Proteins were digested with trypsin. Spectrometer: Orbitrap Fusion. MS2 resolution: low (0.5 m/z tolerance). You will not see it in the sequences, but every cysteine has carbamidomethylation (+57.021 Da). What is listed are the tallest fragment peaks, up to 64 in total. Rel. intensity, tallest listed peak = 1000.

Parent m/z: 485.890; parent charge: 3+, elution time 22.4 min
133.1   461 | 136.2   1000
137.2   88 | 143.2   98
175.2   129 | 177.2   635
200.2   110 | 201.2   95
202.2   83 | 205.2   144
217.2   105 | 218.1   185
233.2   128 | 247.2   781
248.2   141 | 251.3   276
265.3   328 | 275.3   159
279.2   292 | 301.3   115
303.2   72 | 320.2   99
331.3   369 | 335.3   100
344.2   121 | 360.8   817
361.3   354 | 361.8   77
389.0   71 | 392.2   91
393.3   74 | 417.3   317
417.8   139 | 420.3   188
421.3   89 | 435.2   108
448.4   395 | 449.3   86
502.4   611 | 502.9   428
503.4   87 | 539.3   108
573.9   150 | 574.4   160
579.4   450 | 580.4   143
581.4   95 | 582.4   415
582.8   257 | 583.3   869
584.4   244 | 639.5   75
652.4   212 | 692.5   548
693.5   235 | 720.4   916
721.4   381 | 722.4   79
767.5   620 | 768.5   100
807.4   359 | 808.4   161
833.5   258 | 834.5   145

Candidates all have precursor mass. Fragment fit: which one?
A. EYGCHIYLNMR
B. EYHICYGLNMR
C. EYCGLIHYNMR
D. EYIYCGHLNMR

Answer: C
Counting the matched b and y ions gives 3 for A, 3 for B, 9 for C and 4 for D.

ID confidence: 99%
Assignments: 175.2 y1; 420.3 y3; 583.3 y4; 720.4 y5; 360.8 y5²⁺; 833.5 y6; 417.3 y6²⁺; 502.4 y8²⁺; 582.4 y9²⁺; 275.3 b2-H2O; 435.2 b3-H2O; 303.2 b5-H2O²⁺; 265.3 a2; 136.2 immonium Y; 584.4 y4 13C; 721.4 y5 13C; 834.5 y6 13C